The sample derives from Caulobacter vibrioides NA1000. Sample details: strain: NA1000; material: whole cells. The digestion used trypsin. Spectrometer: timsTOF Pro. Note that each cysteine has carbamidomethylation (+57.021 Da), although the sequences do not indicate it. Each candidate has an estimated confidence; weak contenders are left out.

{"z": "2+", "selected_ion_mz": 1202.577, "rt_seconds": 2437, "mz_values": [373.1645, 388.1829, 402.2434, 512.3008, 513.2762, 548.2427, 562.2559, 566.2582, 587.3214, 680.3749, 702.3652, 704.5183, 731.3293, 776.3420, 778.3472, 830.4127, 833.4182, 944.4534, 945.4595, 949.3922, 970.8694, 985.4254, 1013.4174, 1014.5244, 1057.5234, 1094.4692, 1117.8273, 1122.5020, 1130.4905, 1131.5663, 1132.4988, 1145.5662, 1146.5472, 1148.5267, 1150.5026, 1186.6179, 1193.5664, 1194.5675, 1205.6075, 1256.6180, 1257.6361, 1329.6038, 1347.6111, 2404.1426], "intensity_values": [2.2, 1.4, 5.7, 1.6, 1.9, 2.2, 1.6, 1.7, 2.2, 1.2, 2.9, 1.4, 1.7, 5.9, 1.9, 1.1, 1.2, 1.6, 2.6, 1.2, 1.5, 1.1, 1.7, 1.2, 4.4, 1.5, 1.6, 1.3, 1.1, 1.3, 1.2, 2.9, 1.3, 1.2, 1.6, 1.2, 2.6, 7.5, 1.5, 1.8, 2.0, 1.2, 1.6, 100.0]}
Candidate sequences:
* N[Deamidated]FDGLEVDGTVAQINQDGQLNR 0.85
Elemental formula: C100H158N30O39; Monoisotopic mass: 2403.1302 Da; Share of listed intensity explained: 73%; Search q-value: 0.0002; Source protein: TonB-dependent outer membrane receptor ChvT (chvT, A0A0H3CCA6); Position in protein: 179-200; Organism: Caulobacter vibrioides; Measured neutral mass: 2403.139 Da
Interpreted peaks: [(402.2434, "y3"), (513.2762, "y4-NH3"), (548.2427, "b5"), (587.3214, "y5"), (702.3652, "y6"), (776.3420, "b7"), (830.4127, "y7"), (944.4534, "y8"), (1057.5234, "y9"), (1130.4905, "b11-H2O"), (1148.5267, "b11"), (1193.5664, "parent-H2O^2+"), (1256.6180, "y11"), (1329.6038, "b13-H2O"), (1347.6111, "b13"), (2404.1426, "parent")]